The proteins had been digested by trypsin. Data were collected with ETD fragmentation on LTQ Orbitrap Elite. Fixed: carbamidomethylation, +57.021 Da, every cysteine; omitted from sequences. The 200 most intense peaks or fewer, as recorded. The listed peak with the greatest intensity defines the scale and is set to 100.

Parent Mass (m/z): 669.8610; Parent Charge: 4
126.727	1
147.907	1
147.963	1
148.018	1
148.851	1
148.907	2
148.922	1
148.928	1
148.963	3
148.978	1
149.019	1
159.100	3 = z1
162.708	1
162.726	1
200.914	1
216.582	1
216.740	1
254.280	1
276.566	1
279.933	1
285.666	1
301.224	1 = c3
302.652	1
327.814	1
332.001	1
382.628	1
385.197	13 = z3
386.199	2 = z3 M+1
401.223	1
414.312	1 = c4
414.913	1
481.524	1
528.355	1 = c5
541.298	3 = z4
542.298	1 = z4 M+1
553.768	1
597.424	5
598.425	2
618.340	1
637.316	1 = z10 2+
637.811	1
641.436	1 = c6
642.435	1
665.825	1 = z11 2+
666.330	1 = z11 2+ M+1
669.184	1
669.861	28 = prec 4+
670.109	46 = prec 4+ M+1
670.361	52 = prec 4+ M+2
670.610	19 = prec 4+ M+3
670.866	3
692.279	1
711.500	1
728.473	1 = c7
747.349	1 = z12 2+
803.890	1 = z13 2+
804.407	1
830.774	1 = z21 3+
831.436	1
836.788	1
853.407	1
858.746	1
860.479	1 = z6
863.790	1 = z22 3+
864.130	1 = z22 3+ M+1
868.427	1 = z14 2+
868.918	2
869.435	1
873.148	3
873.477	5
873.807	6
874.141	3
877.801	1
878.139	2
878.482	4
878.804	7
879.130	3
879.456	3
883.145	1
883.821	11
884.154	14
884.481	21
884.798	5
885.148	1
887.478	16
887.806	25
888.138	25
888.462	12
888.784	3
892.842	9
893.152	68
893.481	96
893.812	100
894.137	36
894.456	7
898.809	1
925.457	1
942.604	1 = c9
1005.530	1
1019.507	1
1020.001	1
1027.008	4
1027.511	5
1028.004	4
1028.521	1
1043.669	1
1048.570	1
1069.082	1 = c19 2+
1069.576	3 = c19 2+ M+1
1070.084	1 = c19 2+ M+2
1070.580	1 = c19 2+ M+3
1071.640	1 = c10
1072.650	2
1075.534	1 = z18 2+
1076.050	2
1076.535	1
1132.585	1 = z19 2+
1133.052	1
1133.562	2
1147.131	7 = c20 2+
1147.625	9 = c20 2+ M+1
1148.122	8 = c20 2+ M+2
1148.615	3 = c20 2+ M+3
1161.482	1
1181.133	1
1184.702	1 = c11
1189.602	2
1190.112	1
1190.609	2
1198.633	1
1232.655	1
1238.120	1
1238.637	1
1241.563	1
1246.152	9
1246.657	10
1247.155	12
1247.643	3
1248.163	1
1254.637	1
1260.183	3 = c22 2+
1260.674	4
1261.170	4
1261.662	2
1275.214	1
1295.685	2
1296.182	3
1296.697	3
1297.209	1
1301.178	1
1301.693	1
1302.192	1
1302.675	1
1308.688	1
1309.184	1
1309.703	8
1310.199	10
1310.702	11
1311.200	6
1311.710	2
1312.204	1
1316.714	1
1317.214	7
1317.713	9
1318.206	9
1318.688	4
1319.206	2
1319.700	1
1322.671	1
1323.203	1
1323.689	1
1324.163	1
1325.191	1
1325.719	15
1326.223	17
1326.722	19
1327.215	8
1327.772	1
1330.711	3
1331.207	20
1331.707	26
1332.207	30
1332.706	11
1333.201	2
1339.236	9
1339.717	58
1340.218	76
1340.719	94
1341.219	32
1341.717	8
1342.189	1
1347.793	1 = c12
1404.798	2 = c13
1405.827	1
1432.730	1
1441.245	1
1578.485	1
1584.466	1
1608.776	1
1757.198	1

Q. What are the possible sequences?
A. AVLLNLSTIELYGSNDPYRREPR (99%)

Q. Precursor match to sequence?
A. The mass error is +4.4 ppm, as the calculated m/z is 669.8581.